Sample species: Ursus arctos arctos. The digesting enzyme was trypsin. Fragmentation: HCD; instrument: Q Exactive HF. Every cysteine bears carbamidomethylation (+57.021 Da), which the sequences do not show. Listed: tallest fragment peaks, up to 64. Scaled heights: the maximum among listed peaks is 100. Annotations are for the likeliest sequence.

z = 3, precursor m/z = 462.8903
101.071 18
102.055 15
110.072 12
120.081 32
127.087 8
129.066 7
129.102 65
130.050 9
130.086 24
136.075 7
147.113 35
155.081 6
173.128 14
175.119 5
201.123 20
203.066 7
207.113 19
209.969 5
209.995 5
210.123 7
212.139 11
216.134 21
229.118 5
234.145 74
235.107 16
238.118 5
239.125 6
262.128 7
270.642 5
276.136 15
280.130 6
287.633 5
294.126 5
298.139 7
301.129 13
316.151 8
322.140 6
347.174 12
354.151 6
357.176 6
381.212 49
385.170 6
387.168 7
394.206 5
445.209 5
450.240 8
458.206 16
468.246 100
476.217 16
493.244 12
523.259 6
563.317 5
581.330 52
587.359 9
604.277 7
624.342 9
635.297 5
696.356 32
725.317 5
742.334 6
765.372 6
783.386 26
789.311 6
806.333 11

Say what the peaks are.
- immonium Q, 101.071
- immonium E, 102.055
- immonium F, 120.081
- y1-H2O, 129.102
- y1-NH3, 130.086
- y1, 147.113
- LS-CO internal, 173.128
- LS internal, 201.123
- SD internal, 203.066
- SF-CO internal, 207.113
- b2-CH4SO, 212.139
- y2-H2O, 216.134
- DL internal, 229.118
- y2, 234.145
- SF internal, 235.107
- b2, 276.136
- b5-NH3^2+, 294.126
- SDL-H2O internal, 298.139
- SDL internal, 316.151
- SFS internal, 322.140
- b3, 347.174
- y3, 381.212
- y4-H2O, 450.240
- b4-H2O, 458.206
- y4, 468.246
- b4, 476.217
- y5-H2O, 563.317
- y5, 581.330
- b5, 604.277
- y6, 696.356
- b7-CH4SO, 742.334
- y7-H2O, 765.372
- y7, 783.386
- b7-NH3, 789.311
- b7, 806.333

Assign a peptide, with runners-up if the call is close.
M(+15.99)KAEQSDLSFSK
How sure: secure

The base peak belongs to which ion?
The signal at m/z 468.246 is annotated y4: the last 4 residues (SFSK), charge 1+.

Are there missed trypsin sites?
1 skipped, after K2.